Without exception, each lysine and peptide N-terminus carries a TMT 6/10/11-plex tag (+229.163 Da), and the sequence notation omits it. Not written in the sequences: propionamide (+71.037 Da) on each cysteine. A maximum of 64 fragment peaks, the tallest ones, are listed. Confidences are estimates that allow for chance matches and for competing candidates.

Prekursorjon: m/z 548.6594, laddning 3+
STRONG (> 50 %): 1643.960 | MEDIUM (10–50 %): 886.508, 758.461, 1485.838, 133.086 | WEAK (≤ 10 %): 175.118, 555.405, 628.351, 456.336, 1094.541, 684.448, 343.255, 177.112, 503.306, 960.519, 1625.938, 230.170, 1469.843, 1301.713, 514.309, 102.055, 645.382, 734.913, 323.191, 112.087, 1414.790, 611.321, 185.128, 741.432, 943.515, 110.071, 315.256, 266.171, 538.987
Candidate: LLVESDINSIRR (prob. 99%)
Precursor error: -0.3 ppm | Matched intensity: 76% | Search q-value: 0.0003
Labelled peaks:
m/z 102.06: imm E
m/z 112.09: imm R-17
m/z 175.12: y1
m/z 230.17: tag ion
m/z 266.17: y4(2+)
m/z 315.26: a1
m/z 323.19: y5(2+)
m/z 343.26: b1
m/z 456.34: b2
m/z 514.31: y4-17
m/z 555.41: b3
m/z 628.35: y5-17
m/z 645.38: y5
m/z 684.45: b4
m/z 741.43: y6-17
m/z 758.46: y6
m/z 886.51: b6
m/z 960.52: y8
m/z 1301.71: y11
m/z 1469.84: b11
m/z 1643.96: precursor

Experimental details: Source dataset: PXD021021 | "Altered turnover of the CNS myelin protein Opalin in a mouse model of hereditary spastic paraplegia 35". The analysed material came from Mus musculus. Proteins were cut into peptides with trypsin. Instrument = LTQ Orbitrap Velos. Peaks come from MaxQuant's processed lists, in which most multiply charged fragments are given as 1+.